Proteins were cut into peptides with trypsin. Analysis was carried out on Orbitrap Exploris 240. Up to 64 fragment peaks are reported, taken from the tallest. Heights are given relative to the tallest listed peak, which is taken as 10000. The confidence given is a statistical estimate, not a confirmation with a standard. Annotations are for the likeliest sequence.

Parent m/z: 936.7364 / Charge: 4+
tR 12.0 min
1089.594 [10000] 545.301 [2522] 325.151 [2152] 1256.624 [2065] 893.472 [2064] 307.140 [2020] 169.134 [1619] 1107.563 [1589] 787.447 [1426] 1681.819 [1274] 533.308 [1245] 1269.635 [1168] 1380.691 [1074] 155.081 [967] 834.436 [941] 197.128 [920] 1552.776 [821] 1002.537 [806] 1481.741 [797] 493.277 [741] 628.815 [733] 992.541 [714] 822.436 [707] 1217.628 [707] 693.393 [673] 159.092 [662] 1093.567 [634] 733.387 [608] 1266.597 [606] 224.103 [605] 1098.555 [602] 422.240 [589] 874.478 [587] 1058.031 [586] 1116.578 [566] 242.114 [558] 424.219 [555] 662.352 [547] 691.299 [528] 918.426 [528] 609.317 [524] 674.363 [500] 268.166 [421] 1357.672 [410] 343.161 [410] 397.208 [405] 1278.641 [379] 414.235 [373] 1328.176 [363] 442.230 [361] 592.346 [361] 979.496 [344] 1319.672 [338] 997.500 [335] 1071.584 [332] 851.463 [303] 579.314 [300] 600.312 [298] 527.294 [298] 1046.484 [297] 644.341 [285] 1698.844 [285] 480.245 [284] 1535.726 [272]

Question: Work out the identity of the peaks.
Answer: 422.240 = y4+ | 493.277 = y5+ +A | 592.346 = y6+ +V | 693.393 = y7+ +T | 822.436 = y8+ +E | 893.472 = y9+ +A | 992.541 = y10+ +V | 1089.594 = y11+ +P | 545.301 = y11++ | 527.294 = b4+ | 674.363 = b5+ +F | 787.447 = b6+ +L | 874.478 = b7+ +S | 1002.537 = b8+ +Q | 1116.578 = b9+ +N | 1217.628 = b10+ +T | 609.317 = b10++ | 1380.691 = b11+ +Y | 1481.741 = b12+ +T | 1552.776 = b13+ +A | 1681.819 = b14+ +E | 1058.031 = b18++ | 1107.563 = b19++ +V | 1278.641 = b23++ | 1328.176 = b24++ +V | 1071.584 = y11-H2O+ | 600.312 = b10-H2O++ | 1269.635 = b23-H2O++ | 1319.672 = b24-NH3++ | 155.081 = int(PG) | 169.134 = int(VP-CO) | 197.128 = int(VP) | 224.103 = int(PGS-H2O) | 242.114 = int(PGS) | 268.166 = int(PVA) | 343.161 = int(PGST) | 397.208 = int(PVAE) | 442.230 = int(PGSTV)

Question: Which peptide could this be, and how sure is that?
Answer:
1) RIEQFLSQNTYTAEKFTGVPGSTVPVAETVAGFAK (near certain)
Apparently also in the isolation window: HSVLIDSVNGNEWTPLQNLSDDQAR [z=3] - 691.299 = y6+ | 851.463 = b8+ | 918.426 = y8+ | 1046.484 = y9+ | 1256.624 = y11+ | 1357.672 = y12+